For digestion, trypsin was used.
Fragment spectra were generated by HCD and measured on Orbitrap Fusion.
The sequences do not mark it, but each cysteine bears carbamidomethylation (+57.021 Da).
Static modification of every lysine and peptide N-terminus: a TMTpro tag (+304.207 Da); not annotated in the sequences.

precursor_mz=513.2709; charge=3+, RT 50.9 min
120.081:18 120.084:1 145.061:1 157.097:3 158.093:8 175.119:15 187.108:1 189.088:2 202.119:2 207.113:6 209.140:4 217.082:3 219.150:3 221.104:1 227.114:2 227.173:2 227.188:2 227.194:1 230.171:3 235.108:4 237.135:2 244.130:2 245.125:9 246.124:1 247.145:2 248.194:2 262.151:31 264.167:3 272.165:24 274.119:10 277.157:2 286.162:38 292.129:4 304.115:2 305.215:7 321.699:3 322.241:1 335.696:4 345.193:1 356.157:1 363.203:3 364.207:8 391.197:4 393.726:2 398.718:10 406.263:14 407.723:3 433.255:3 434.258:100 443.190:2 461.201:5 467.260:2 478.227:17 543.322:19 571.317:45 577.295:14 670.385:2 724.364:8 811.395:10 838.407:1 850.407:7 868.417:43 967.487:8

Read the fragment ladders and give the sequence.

The precursor m/z of 513.2709 at charge 3+ translates to a neutral mass of 1536.791 Da.

y series, read from the C-terminus, starting from water plus a proton (19.018):
y1 175.119: +156.101 = R
y2 262.151: +87.032 = S
y3 391.197: +129.046 = E
y4 478.227: +87.030 = S
y5 577.295: +99.068 = V
y6 724.364: +147.069 = F
y7 811.395: +87.031 = S
y8 868.417: +57.022 = G
y9 967.487: +99.070 = V
MH+ minus the last y ion: 570.31 = a mass that would fit E + H, after taking off the terminal +304.21

b series from the N-terminal end, starting value H+ (1.007):
b1 434.258: +433.251 = E with the terminal +304.21
b2 571.317: +137.059 = H
b3 670.385: +99.068 = V

Answer: the peptide is EHVGSFVSESR, with calculated mass 1536.786 Da.

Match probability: 0.99
Annotation: 175.119 [y1 +R], 262.151 [y2 +S], 391.197 [y3 +E], 478.227 [y4 +S], 577.295 [y5 +V], 724.364 [y6 +F], 811.395 [y7 +S], 868.417 [y8 +G], 967.487 [y9 +V], 434.258 [b1 +E], 571.317 [b2 +H], 286.162 [b2++], 670.385 [b3 +V], 335.696 [b3++], 364.207 [b4++ +G], 407.723 [b5++ +S], 158.093 [y1-NH3], 245.125 [y2-NH3], 461.201 [y4-NH3], 850.407 [y8-H2O], 277.157 [b2-H2O++], 398.718 [b5-H2O++], 406.263 [a1], 543.322 [a2], 145.061 [int GS], 157.097 [int VG], 187.108 [int VS], 189.088 [int SE-CO], 207.113 [int SF-CO], 209.140 [int HV-CO], 217.082 [int SE], 219.150 [int FV-CO], 235.108 [int SF], 237.135 [int HV], 244.130 [int VGS], 247.145 [int FV], 274.119 [int GSF-H2O], 292.129 [int GSF], 304.115 [int SES], 120.081 [F immonium], 305.215 [cleaved tag]